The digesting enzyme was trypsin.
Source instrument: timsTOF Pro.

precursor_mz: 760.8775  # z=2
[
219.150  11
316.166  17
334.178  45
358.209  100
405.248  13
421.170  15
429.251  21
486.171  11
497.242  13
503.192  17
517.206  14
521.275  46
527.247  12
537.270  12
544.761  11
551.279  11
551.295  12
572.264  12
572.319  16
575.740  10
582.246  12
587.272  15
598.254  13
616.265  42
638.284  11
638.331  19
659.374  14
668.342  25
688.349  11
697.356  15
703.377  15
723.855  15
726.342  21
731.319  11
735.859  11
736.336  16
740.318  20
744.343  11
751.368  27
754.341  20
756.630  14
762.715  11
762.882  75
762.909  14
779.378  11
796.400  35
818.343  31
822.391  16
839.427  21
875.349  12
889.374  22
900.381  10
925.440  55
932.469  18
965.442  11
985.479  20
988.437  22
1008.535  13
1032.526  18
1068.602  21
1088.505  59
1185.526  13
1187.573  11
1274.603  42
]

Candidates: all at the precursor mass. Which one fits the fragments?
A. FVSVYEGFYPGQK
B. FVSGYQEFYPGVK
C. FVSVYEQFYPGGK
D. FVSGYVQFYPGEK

Candidate C.

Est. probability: 0.99
Annotation: 219.150 is a2; 316.166 is b3-H2O; 334.178 is b3; 358.209 is y4; 421.170 is int(YEQ); 521.275 is y5; 544.761 is y9++; 668.342 is y6; 779.378 is y7-NH3; 796.400 is y7; 925.440 is y8; 1088.505 is y9; 1187.573 is y10; 1274.603 is y11